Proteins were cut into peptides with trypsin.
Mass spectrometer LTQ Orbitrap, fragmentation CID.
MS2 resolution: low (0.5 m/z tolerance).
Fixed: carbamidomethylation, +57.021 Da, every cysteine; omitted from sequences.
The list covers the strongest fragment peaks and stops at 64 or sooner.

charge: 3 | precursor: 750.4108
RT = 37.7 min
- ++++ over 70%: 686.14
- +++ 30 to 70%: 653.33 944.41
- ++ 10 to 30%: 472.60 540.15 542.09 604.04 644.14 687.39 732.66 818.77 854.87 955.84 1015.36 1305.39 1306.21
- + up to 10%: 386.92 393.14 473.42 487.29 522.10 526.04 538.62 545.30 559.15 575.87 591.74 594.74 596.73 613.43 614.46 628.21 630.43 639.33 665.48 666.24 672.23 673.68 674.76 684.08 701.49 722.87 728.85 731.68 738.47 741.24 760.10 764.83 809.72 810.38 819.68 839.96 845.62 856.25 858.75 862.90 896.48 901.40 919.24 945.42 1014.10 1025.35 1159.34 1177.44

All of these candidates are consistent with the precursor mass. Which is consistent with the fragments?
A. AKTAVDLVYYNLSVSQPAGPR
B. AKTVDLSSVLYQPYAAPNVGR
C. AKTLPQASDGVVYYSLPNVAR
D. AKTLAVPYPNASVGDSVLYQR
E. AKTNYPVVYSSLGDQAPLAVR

Option B.

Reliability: 99%
Fragment ions: 472.60 y(9)(2+) | 542.09 y(5) | 628.21 b(6) | 644.14 b(12)-H2O(2+) | 653.33 b(12)(2+) | 666.24 y(7)-H2O or y(12)-NH3(2+) | 818.77 b(15)(2+) | 854.87 b(16)(2+) | 901.40 b(9) | 944.41 y(9) | 945.42 y(9) 13C | 1025.35 y(19)(2+) | 1177.44 b(11) | 1305.39 b(12) | 1306.21 b(12) 13C